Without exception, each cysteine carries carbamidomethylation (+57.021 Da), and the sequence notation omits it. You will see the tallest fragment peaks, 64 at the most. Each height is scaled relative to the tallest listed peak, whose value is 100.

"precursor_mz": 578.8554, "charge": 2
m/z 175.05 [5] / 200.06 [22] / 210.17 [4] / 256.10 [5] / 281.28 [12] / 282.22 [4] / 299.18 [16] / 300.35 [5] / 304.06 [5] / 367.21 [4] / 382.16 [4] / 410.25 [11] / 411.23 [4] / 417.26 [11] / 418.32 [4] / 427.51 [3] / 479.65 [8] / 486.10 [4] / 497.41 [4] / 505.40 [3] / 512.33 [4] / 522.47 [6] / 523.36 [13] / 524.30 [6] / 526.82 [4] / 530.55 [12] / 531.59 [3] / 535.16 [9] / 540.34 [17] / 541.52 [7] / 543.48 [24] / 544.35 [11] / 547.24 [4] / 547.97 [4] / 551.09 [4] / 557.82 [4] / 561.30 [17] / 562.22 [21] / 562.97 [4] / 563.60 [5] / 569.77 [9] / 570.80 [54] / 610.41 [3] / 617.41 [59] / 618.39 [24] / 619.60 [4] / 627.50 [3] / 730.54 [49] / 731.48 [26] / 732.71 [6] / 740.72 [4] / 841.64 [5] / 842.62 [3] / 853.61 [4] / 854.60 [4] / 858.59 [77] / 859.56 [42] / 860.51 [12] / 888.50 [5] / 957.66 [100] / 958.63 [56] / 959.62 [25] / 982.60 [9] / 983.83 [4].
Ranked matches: {"AKVQLSLLER": "99%"}
Mods: none | Precursor mass error: -1.1 ppm | Explained intensity: 78% | Bonds covered: 9 of 9 | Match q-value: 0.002 | Protein's organism: Mus musculus | Order not fixed by the main ion series: none
Annotation: 175.05 is y1, 304.06 is y2, 417.26 is y3, 530.55 is y4, 617.41 is y5, 730.54 is y6, 858.59 is y7, 957.66 is y8, 479.65 is y8²⁺, 543.48 is y9²⁺, 200.06 is b2, 299.18 is b3, 540.34 is b5, 627.50 is b6, 853.61 is b8, 982.60 is b9, 281.28 is b3-H2O, 410.25 is b4-NH3, 522.47 is b5-H2O, 523.36 is b5-NH3, 610.41 is b6-NH3, 569.77 is precursor-H2O²⁺, 570.80 is precursor-NH3²⁺, 411.23 is b4-NH3 M+1, 418.32 is y3 M+1, 524.30 is b5-NH3 M+1, 531.59 is y4 M+1, 541.52 is b5 M+1, 618.39 is y5 M+1, 731.48 is y6 M+1, 859.56 is y7 M+1, 958.63 is y8 M+1

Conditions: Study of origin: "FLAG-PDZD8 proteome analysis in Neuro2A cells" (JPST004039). In terms of species, the sample is from Mus musculus. Anti-FLAG immunoprecipitation from whole-cell extracts, SDS-PAGE with silver staining, shotgun LC-MS/MS on an LTQ Orbitrap. The sample: strain: Neuro2A; material: cells; extract: anti-FLAG immunoprecipitate. Digestion enzyme: trypsin. The instrument was LTQ Orbitrap. Fragment m/z values are accurate only to about 0.5.